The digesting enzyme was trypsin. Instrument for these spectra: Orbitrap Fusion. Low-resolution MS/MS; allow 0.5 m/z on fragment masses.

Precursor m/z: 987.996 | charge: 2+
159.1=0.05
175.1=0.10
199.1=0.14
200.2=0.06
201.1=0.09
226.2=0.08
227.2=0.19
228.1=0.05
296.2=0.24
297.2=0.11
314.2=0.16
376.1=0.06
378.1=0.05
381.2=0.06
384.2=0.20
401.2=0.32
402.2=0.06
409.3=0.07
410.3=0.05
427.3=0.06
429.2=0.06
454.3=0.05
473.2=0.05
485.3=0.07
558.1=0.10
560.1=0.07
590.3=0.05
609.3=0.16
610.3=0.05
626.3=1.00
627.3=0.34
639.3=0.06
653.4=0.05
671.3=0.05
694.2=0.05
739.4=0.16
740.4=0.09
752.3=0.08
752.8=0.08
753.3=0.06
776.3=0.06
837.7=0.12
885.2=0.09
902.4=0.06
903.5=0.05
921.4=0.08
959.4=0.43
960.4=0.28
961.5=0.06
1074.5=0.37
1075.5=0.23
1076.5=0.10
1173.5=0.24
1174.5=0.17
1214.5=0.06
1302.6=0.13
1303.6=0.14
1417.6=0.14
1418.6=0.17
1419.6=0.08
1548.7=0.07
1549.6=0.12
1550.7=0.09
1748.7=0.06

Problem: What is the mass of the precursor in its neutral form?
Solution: 1973.977 Da, calculated as (m/z − 1.00728) × 2.

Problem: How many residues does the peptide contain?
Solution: It contains 17 residues.

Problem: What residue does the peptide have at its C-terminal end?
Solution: R (arginine).

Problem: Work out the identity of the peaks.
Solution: y5 at 626.3, y8 at 959.4, y9 at 1074.5, y5 13C at 627.3, y3 at 401.2, y8 13C at 960.4, y10 at 1173.5, b3-H2O at 296.2, y9 13C at 1075.5, y3-NH3 at 384.2, b2 at 227.2, a13 at 1418.6, y10 13C at 1174.5, y5-NH3 at 609.3, b3 at 314.2, y6 at 739.4, a2 at 199.1, y12 at 1417.6, y11 13C at 1303.6, y11 at 1302.6, b5 at 558.1, y1 at 175.1, y6 13C at 740.4, y13 at 1548.7, b4-H2O at 409.3, y7 at 902.4, b4 at 427.3, y15 at 1748.7, y3 13C at 402.2, y5-NH3 13C at 610.3

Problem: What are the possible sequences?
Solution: ILSLMDEVDGYIPQPER
How sure: 0.99
Also possible: none close